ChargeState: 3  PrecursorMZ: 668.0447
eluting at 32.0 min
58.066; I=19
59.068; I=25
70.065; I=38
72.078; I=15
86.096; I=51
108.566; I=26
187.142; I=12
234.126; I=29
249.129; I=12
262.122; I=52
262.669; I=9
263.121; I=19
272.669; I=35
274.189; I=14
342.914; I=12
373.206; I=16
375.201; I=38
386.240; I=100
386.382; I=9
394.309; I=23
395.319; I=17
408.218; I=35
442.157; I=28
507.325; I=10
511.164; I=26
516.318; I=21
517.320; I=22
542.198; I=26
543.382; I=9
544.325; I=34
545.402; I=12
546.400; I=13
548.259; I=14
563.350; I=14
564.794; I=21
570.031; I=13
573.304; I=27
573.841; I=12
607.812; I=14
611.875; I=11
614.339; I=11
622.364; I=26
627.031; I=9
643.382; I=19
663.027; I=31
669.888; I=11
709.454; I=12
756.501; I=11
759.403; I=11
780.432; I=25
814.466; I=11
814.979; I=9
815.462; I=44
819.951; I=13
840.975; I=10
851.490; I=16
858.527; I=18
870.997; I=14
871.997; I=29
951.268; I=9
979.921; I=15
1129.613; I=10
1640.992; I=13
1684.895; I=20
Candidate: no reliable match

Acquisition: Peptides were generated by digestion with trypsin. The data were collected using CID fragmentation.